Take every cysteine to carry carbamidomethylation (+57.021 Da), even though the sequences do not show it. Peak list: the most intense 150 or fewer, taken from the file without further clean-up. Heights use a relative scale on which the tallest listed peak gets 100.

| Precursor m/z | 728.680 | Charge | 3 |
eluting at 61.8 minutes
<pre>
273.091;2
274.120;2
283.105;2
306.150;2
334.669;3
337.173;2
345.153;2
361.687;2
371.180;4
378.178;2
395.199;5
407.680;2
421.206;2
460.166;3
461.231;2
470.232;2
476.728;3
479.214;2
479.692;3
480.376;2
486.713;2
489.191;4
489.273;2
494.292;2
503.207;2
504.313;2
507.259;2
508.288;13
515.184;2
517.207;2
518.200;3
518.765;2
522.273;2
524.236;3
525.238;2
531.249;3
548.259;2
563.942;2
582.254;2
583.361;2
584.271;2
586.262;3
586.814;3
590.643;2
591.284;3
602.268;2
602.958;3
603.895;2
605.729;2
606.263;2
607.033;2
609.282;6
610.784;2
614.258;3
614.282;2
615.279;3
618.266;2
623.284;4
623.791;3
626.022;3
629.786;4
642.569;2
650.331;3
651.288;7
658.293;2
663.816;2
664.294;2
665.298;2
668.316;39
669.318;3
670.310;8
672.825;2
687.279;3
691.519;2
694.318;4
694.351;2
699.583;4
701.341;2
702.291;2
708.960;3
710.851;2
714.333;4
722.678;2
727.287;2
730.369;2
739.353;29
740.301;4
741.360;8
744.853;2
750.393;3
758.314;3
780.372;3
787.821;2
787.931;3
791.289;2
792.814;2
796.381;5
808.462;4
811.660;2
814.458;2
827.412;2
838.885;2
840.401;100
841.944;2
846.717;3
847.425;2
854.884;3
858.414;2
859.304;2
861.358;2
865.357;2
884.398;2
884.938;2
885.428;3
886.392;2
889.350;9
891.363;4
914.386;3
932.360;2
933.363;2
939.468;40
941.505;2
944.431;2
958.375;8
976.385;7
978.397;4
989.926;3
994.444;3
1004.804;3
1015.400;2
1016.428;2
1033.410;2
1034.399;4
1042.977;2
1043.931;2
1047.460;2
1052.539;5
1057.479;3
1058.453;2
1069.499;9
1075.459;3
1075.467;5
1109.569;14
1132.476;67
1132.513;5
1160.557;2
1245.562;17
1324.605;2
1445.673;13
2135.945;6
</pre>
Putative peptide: VTM[+15.9949]EHSGMSVGLVTACLYGR (confidence 99%)
Mods: oxidation on M3
Calculated mass: 2183.0173 Da
Explained intensity: 59%
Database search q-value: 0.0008
Peak annotations: 274.120 is CL internal, 378.178 is y(3)-NH3, 395.199 is y(3), 461.231 is y(8)-H2O++, 470.232 is y(8)++, 479.692 is b(9)-H2O++, 508.288 is y(4), 586.262 is a(5), 614.258 is b(5), 614.282 is b(12)-H2O++, 623.284 is b(12)++, 623.791 is b(12)++ iso1, 651.288 is y(5)-NH3, 663.816 is b(13)-H2O++, 668.316 is y(5), 669.318 is y(5) iso1, 672.825 is b(13)++, 694.318 is b(7)-CH4SO, 714.333 is b(14)-H2O++, 722.678 is p-H2O+++, 739.353 is y(6), 740.301 is b(7)-H2O, 758.314 is b(7), 838.885 is b(16)++, 840.401 is y(7), 861.358 is a(8), 889.350 is b(8), 939.468 is y(8), 958.375 is b(9)-H2O, 976.385 is b(9), 1042.977 is y(19)++, 1047.460 is a(10), 1052.539 is y(9), 1075.459 is b(10), 1109.569 is y(10), 1132.476 is b(11), 1245.562 is b(12), 1445.673 is b(14)

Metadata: Digestion of the proteins employed trypsin. The data come from timsTOF Pro.